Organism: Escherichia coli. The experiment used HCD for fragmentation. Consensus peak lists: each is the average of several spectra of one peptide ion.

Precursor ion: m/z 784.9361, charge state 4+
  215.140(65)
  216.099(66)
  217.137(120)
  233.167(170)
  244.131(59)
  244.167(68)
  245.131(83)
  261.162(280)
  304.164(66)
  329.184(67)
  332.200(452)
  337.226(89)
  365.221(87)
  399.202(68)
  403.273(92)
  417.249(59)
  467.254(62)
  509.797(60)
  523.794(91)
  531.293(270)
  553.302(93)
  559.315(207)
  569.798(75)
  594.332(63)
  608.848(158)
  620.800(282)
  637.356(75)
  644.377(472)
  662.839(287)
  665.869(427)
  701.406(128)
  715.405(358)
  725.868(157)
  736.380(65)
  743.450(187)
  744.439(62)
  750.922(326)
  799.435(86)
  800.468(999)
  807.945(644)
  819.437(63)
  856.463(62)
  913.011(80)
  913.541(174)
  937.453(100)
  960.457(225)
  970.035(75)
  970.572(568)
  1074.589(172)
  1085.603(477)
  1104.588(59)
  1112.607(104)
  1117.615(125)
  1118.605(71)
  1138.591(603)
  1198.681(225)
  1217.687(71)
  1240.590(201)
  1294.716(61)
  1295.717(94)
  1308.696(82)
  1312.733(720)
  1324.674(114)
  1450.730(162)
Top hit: GGKTPHIQNLAVGGVANPINLDGLGVLNLER (99%)
Mods: none | Formula: C137H230N42O42 | Theoretical neutral mass: 3135.7153 Da | Explained intensity: 59% | Bond coverage: 21 of 30 | Taxon: Escherichia coli | Order taken from the database: G1-N9, E30-R31
Peaks accounted for:
y7: 800.468
y12: 1312.733
b17 2+: 807.945
y9: 970.572
y10: 1085.603
y5: 644.377
b14 2+: 665.869
b15 2+: 715.405
b16 2+: 750.922
y4: 531.293
y11: 1198.681
b11 2+: 559.315
y6: 743.450
b12 2+: 608.848
b11: 1117.615
b23 2+: 1112.607
y12-NH3: 1295.717
int PINLD: 553.302
b10 2+: 523.794
b17-NH3 2+: 799.435
b19 2+: 913.011
b13 2+: 637.356
b20 2+: 970.035
b11 isotope: 1118.605
y2: 304.164
b18 2+: 856.463
b9 2+: 467.254
y12-H2O: 1294.716
y3: 417.249